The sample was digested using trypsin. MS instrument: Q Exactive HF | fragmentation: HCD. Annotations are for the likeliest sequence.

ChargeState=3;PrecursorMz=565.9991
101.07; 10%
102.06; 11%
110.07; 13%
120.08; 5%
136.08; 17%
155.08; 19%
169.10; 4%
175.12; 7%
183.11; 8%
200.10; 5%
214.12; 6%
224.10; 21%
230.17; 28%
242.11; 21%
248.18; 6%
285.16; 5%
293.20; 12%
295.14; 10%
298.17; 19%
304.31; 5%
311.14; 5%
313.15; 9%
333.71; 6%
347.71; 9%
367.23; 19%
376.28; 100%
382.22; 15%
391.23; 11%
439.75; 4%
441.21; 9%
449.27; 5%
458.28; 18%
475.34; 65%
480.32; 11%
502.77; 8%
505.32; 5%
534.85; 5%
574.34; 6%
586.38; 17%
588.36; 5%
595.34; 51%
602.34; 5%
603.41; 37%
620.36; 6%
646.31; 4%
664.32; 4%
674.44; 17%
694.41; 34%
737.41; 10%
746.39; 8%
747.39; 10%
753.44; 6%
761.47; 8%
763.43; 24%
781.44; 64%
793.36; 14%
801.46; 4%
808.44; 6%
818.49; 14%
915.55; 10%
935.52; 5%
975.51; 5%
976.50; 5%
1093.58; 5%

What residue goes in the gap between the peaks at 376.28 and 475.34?
The separation is 99.06, consistent with valine (V) at residue mass 99.07.

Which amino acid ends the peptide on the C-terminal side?
K (lysine).

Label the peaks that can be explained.
m/z 376.28: y1+ +K(tmt)
m/z 475.34: y2+ +V
m/z 603.41: y3+ +Q
m/z 674.44: y4+ +A
m/z 761.47: y5+ +S
m/z 818.49: y6+ +G
m/z 915.55: y7+ +P
m/z 458.28: y7++
m/z 367.23: b1+ +(tmt)-H
m/z 480.32: b2+ +I
m/z 595.34: b3+ +D
m/z 298.17: b3++
m/z 694.41: b4+ +V
m/z 347.71: b4++
m/z 781.44: b5+ +S
m/z 391.23: b5++
m/z 439.75: b6++ +P
m/z 935.52: b7+ +G
m/z 1093.58: b9+ +SA
m/z 586.38: y3-NH3+
m/z 801.46: y6-NH3+
m/z 449.27: y7-H2O++
m/z 763.43: b5-H2O+
m/z 382.22: b5-H2O++
m/z 502.77: b8-H2O++
m/z 753.44: a5+
m/z 155.08: PG internal
m/z 200.10: AQ internal
m/z 224.10: SPG-H2O internal
m/z 242.11: SPG internal
m/z 313.15: PGSA internal
m/z 441.21: PGSAQ internal
m/z 101.07: Imm-Q
m/z 110.07: Imm-H
m/z 230.17: tag ion

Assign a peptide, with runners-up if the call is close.
(tmt)-HIDVSPGSAQVK(tmt)
Posterior probability: 0.99
Lower-ranked matches: none

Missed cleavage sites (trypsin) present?
Count: 0.

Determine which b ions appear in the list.
b1, b2, b3, b4, b5, b6, b7 and b9.

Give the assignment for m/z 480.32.
m/z 480.32: b2+, the first 2 residues (HI), charge 1+.